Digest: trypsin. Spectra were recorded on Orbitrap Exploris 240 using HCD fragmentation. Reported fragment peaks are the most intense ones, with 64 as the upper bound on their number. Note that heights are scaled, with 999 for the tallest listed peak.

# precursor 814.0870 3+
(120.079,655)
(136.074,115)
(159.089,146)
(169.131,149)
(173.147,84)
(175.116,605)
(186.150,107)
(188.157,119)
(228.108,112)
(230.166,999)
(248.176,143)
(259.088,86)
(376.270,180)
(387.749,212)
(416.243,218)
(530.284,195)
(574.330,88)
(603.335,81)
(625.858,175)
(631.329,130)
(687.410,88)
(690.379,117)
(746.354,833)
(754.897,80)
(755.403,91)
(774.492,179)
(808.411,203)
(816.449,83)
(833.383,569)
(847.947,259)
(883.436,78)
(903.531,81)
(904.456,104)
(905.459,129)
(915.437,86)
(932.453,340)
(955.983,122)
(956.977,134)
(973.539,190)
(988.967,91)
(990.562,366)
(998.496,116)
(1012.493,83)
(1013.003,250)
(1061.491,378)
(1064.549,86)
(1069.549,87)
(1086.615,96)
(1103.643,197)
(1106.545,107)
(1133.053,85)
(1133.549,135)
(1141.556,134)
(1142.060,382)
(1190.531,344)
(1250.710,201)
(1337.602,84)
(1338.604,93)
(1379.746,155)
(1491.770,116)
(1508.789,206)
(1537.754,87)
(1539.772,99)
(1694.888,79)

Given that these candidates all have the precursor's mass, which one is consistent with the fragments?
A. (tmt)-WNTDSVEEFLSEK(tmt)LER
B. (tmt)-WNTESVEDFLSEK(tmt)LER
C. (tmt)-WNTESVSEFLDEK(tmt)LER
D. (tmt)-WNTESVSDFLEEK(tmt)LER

Choice A ((tmt)-WNTDSVEEFLSEK(tmt)LER). Matched b and y ions: 26 for A, 17 for B, 11 for C and 11 for D.

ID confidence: very strong
Fragment annotation: 120.08 F immonium | 159.09 W immonium | 175.12 y1 | 230.17 whole tag | 259.09 int(EE) | 387.75 y4^2 | 416.24 b1 | 530.28 b2 | 574.33 int(SEK(tmt)) | 603.34 a3 | 625.86 y8^2 | 631.33 b3 | 687.41 int(LSEK(tmt)) | 690.38 y9^2 | 746.35 b4 | 754.90 y10^2 | 755.40 y10^2 iso1 | 774.49 y4 | 808.41 precursor-NH3^3 | 833.38 b5 | 847.95 y12^2 | 903.53 y5 | 904.46 a6 | 905.46 y13^2 | 932.45 b6 | 955.98 y14^2 | 973.54 y6-NH3 | 990.56 y6 | 1013.00 y15^2 | 1061.49 b7 | 1086.62 y7-NH3 | 1103.64 y7 | 1190.53 b8 | 1250.71 y8 | 1337.60 b9 | 1338.60 b9 iso1 | 1379.75 y9 | 1491.77 y10-NH3 | 1508.79 y10 | 1694.89 y12